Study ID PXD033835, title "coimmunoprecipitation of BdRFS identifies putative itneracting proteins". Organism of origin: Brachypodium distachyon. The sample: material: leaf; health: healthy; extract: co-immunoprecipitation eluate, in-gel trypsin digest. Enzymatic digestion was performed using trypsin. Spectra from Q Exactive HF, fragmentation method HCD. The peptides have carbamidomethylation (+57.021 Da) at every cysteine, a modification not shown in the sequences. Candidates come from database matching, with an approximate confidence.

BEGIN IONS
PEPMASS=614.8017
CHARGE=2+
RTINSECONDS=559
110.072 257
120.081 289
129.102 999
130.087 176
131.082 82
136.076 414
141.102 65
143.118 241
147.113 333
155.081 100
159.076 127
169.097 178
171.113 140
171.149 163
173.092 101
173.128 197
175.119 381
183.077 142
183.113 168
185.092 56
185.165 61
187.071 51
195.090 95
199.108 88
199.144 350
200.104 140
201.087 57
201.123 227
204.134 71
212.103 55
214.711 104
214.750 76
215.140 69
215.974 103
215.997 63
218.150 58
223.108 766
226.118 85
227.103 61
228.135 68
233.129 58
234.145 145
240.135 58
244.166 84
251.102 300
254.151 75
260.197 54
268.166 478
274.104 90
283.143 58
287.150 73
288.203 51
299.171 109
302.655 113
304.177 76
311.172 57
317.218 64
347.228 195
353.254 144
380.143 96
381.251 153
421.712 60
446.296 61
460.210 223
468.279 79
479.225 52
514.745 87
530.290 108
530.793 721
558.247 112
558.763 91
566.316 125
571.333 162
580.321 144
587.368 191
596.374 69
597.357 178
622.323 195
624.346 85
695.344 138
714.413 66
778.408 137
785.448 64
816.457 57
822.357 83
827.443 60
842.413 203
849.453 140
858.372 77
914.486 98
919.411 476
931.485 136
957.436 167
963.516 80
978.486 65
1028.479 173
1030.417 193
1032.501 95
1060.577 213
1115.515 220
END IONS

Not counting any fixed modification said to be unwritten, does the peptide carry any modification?
No, none to report.

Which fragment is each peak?
y1 +K (147.113), y4 +NYR (580.321), y5 +D (695.344), y6 +F (842.413), y6 2+ (421.712), y7 +D (957.436), y7 2+ (479.225), y8 +A (1028.479), y8 2+ (514.745), y9 +S (1115.515), b2 +IS (201.123), y1-H2O (129.102), y1-NH3 (130.087), b2-H2O (183.113), b3-H2O (254.151), a2 (173.128), a3 (244.166), int(SAD) (274.104), immonium F (120.081), immonium Y (136.076)

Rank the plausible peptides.
ISADFDNYRK, probability 99%

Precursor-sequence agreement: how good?
From the calculated m/z, 614.8015, an error of +0.4 ppm follows.

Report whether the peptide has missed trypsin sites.
Count: 1. Location: after R9.

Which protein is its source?
GrpE protein homolog (LOC100822460, I1IBH9), residues 160 to 169.

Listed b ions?
b2.